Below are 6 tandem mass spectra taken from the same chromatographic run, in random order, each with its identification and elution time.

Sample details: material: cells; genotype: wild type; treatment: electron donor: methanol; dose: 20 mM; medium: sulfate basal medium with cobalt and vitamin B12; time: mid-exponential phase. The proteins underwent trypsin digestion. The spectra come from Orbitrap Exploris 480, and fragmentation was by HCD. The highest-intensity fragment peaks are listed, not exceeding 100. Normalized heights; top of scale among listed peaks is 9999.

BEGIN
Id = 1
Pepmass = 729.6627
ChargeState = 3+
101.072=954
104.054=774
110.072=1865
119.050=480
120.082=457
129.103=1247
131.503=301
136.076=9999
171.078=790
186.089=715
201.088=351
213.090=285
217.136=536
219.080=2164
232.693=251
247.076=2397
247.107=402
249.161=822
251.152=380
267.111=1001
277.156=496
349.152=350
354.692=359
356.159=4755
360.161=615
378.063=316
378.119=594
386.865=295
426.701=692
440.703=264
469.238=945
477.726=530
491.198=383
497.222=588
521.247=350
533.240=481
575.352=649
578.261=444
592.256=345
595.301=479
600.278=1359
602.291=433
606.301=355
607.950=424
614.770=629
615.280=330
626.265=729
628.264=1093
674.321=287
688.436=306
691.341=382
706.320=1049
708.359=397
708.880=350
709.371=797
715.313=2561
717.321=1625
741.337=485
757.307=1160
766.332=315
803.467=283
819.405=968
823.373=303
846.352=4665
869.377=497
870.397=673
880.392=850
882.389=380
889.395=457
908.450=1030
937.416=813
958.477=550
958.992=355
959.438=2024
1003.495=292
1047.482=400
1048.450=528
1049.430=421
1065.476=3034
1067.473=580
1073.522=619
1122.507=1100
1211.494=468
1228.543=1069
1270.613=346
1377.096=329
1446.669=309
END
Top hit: DMLKNDYGQYLMDMIHEA - 99%
Fragment assignments: Q immonium = 101.07, M immonium = 104.05, H immonium = 110.07, Y immonium = 136.08, int(GQ) = 186.09, y(2)-H2O = 201.09, a(2) = 219.08, b(2) = 247.08, int(YL-CO) = 249.16, int(IH) = 251.15, int(HE) = 267.11, int(YL) = 277.16, y(6)-H2O++ = 349.15, y(3) = 356.16, b(3) = 360.16, int(MDM) = 378.12, b(7)++ = 440.70, y(4) = 469.24, int(DMIH) = 497.22, b(9)++ = 533.24, y(5) = 600.28, b(5) = 602.29, b(10)++ = 614.77, y(6) = 715.31, b(6) = 717.32, y(7) = 846.35, b(7) = 880.39, b(8) = 937.42, y(8) = 959.44, b(9)-NH3 = 1048.45, b(9) = 1065.48, y(9) = 1122.51, b(10)-NH3 = 1211.49, b(10) = 1228.54
RT (min): 47.7

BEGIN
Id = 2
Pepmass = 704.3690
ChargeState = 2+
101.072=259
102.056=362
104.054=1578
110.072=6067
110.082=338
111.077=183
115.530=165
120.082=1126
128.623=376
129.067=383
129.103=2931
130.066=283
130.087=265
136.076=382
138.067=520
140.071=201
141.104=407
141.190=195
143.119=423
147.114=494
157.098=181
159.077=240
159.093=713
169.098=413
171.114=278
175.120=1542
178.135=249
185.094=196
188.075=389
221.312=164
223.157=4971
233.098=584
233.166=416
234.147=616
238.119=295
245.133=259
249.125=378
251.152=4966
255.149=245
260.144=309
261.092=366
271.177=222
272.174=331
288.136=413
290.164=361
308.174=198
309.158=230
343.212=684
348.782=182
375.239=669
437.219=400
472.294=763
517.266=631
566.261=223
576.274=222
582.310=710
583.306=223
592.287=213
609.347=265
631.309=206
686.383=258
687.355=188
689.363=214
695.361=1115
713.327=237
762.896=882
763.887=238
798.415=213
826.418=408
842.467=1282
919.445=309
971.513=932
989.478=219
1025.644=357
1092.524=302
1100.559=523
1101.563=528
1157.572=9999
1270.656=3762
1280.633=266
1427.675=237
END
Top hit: HLGEEFIYMLR - 90%
Fragment assignments: E immonium = 102.06, M immonium = 104.05, H immonium = 110.07, H immonium M+1 = 111.08, F immonium = 120.08, Y immonium = 136.08, int(LG-CO) = 143.12, int(LG) = 171.11, y(1) = 175.12, a(2) = 223.16, int(ML) = 245.13, b(2) = 251.15, y(2)-NH3 = 271.18, b(3)-H2O = 290.16, b(3) = 308.17, b(4) = 437.22, b(5) = 566.26, y(4) = 582.31, parent-H2O++ = 695.36, b(6) = 713.33, a(7) = 798.42, b(7) = 826.42, y(6) = 842.47, y(7) = 971.51, b(8) = 989.48, y(8) = 1100.56, y(8) M+1 = 1101.56, y(9) = 1157.57, y(10) = 1270.66
RT (min): 35.0

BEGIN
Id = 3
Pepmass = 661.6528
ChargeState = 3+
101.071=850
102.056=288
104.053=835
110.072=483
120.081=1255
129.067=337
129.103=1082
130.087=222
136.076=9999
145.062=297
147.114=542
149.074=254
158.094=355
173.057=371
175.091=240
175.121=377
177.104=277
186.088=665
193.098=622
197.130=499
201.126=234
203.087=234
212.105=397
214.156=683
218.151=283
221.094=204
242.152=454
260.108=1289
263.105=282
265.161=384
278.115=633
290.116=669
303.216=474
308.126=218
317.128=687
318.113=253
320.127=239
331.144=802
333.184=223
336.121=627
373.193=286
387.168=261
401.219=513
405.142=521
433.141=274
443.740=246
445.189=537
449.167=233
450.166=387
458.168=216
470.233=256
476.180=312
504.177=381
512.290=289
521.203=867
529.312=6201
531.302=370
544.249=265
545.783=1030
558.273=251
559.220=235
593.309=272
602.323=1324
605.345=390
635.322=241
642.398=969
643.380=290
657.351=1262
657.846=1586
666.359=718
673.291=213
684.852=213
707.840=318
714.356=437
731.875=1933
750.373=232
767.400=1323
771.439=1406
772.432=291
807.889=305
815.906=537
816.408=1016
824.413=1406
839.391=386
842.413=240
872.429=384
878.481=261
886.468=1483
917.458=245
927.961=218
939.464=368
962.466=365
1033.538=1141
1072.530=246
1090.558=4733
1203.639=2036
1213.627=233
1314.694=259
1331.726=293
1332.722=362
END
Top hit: DGYNAMQIGFDEIPERK - 99%
Fragment assignments: Q immonium = 101.07, E immonium = 102.06, M immonium = 104.05, F immonium = 120.08, y(1)-H2O = 129.10, y(1)-NH3 = 130.09, Y immonium = 136.08, a(2) = 145.06, y(1) = 147.11, int(NA-CO) = 158.09, b(2) = 173.06, int(AM-CO) = 175.09, int(NA) = 186.09, int(GY-CO) = 193.10, int(AM) = 203.09, int(QI-CO) = 214.16, int(GY) = 221.09, int(QI) = 242.15, int(MQ) = 260.11, int(FD) = 263.11, y(4)++ = 265.16, int(YN) = 278.12, y(2) = 303.22, a(3) = 308.13, int(NAM) = 317.13, b(3)-H2O = 318.11, int(GFD) = 320.13, int(AMQ) = 331.14, b(3) = 336.12, int(MQI) = 373.19, b(4)-NH3 = 433.14, y(7)++ = 443.74, int(NAMQ) = 445.19, int(GFDE) = 449.17, b(4) = 450.17, b(5)-NH3 = 504.18, y(4)-NH3 = 512.29, b(5) = 521.20, y(4) = 529.31, y(9)++ = 545.78, y(10)++ = 602.32, y(5) = 642.40, y(11)-H2O++ = 657.35, y(11)-NH3++ = 657.85, y(11)++ = 666.36, y(12)++ = 731.88, y(13)++ = 767.40, y(6) = 771.44, y(14)-NH3++ = 815.91, y(14)-NH3++ M+1 = 816.41, y(14)++ = 824.41, y(7) = 886.47, y(8) = 1033.54, y(9) = 1090.56, y(10) = 1203.64
RT (min): 31.8

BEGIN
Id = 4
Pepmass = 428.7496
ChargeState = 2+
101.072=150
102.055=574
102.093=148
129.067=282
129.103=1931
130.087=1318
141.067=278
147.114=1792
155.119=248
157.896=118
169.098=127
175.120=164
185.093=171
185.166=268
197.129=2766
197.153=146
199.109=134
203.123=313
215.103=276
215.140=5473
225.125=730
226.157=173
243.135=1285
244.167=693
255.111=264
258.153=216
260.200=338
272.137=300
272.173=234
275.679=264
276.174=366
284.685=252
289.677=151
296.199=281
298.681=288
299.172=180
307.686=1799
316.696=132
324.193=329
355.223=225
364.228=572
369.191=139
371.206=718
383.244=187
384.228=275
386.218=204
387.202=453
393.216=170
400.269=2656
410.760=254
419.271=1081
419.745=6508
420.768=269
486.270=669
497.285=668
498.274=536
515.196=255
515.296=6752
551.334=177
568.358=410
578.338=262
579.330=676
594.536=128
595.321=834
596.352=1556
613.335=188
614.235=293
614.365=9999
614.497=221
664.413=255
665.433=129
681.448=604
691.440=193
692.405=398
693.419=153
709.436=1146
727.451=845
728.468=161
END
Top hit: ELVDRPK - 99%
Fragment assignments: a(1) = 102.06, y(1)-H2O = 129.10, y(1)-NH3 = 130.09, y(1) = 147.11, int(VD) = 215.10, a(2) = 215.14, b(2)-H2O = 225.13, y(2)-H2O = 226.16, b(2) = 243.14, y(2) = 244.17, y(4)++ = 258.15, int(DR) = 272.14, y(5)-H2O++ = 298.68, y(5)-NH3++ = 299.17, y(5)++ = 307.69, b(3)-H2O = 324.19, y(6)-H2O++ = 355.22, y(6)++ = 364.23, int(DRP) = 369.19, int(VDR) = 371.21, y(3)-NH3 = 383.24, y(3) = 400.27, parent-H2O++ = 419.75, y(4)-H2O = 497.29, y(4)-NH3 = 498.27, y(4) = 515.30, b(5)-H2O = 595.32, y(5)-H2O = 596.35, b(5) = 613.34, y(5) = 614.37, y(6)-H2O = 709.44, y(6) = 727.45
RT (min): 9.5

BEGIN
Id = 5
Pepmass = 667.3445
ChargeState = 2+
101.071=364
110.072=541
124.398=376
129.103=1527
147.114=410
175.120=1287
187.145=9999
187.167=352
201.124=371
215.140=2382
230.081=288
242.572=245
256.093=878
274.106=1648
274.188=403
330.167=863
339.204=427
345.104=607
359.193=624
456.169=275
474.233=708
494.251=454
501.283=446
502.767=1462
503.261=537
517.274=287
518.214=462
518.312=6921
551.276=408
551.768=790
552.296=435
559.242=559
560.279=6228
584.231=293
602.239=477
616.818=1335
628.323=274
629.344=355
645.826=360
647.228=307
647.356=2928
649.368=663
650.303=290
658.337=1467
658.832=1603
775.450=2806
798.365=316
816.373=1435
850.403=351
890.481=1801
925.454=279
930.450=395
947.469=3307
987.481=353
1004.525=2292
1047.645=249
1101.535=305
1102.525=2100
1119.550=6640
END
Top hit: TIDNDKEPFVR - 99%
Fragment assignments: y(1) = 175.12, a(2) = 187.15, b(2) = 215.14, int(DN) = 230.08, y(2) = 274.19, b(3) = 330.17, int(DND) = 345.10, y(8)-NH3++ = 494.25, y(4)-NH3 = 501.28, y(8)++ = 502.77, y(4) = 518.31, y(9)-H2O++ = 551.28, y(9)-NH3++ = 551.77, b(5) = 559.24, y(9)++ = 560.28, y(10)++ = 616.82, y(5)-H2O = 629.34, y(5) = 647.36, parent-H2O++ = 658.34, parent-NH3++ = 658.83, y(6) = 775.45, b(7)-H2O = 798.37, b(7) = 816.37, y(7) = 890.48, y(8)-NH3 = 987.48, y(8) = 1004.53, y(9)-H2O = 1101.54, y(9)-NH3 = 1102.53, y(9) = 1119.55
RT (min): 17.0

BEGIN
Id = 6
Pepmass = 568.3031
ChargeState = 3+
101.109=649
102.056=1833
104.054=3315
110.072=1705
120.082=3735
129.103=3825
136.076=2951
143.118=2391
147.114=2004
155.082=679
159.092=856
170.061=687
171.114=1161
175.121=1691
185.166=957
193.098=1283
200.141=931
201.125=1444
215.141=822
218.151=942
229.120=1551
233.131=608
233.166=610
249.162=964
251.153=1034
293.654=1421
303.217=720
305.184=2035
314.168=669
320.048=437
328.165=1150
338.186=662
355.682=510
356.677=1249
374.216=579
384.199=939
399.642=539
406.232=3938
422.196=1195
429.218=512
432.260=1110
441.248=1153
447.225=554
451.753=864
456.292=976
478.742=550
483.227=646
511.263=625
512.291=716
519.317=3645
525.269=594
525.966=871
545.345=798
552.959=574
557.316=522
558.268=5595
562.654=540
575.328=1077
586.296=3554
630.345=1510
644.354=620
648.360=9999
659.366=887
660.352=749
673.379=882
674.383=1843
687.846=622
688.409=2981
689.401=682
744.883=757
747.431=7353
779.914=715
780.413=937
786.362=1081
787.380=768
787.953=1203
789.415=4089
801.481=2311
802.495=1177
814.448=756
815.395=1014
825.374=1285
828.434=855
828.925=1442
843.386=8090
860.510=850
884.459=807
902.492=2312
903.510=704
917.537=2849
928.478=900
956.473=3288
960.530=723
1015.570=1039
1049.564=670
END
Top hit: LHSYGPMGLVELTSAK - 99%
Fragment assignments: K immonium = 101.11, E immonium = 102.06, M immonium = 104.05, H immonium = 110.07, y(1)-H2O = 129.10, Y immonium = 136.08, int(GL-CO) = 143.12, y(1) = 147.11, int(GP) = 155.08, int(GL) = 171.11, y(2)-H2O = 200.14, y(2)-NH3 = 201.13, int(LT) = 215.14, y(2) = 218.15, int(VE) = 229.12, b(2) = 251.15, y(3) = 305.18, b(6)++ = 328.17, b(3) = 338.19, y(7)++ = 374.22, y(4) = 406.23, b(8)++ = 422.20, b(9)++ = 478.74, y(5) = 519.32, b(5) = 558.27, y(6)-H2O = 630.35, y(6) = 648.36, y(7) = 747.43, b(7) = 786.36, a(8) = 815.40, b(8)-H2O = 825.37, b(8) = 843.39, y(8) = 860.51, y(9) = 917.54, a(9) = 928.48, b(9) = 956.47
RT (min): 31.4